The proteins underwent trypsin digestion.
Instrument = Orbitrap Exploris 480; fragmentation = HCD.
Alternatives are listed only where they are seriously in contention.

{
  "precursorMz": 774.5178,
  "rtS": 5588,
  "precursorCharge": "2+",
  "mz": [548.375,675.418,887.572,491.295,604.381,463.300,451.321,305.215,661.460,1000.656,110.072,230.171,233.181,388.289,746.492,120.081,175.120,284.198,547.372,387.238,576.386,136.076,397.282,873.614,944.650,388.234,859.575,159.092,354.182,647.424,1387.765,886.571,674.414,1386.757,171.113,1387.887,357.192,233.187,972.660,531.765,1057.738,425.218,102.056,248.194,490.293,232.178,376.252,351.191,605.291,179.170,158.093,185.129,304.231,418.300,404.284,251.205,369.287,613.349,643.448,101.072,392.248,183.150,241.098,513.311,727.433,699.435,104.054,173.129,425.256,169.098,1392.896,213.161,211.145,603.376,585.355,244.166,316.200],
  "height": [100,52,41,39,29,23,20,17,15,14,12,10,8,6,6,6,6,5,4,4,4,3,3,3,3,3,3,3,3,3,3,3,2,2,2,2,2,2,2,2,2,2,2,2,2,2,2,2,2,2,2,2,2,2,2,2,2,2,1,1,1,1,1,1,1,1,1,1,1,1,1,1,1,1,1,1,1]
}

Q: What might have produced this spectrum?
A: (+304.21)-WLAVLLPK(+304.21)
P(correct): 0.99

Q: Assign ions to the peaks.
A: imm W = 159.092, int. AV = 171.113, int. LP-28 = 183.150, int. LA = 185.129, int. LP = 211.145, int. VL = 213.161, int. LAV = 284.198, whole tag = 305.215, int. LAVL = 397.282, y1 = 451.321, a1 = 463.300, b1 = 491.295, y2 = 548.375, a2 = 576.386, b2 = 604.381, y3-18 = 643.448, a3 = 647.424, y3 = 661.460, b3 = 675.418, a5 = 859.575, y5 = 873.614, b5 = 887.572, y6 = 944.650, a6 = 972.660, b6 = 1000.656, y7 = 1057.738

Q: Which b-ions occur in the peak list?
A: b1, b2, b3, b5 and b6.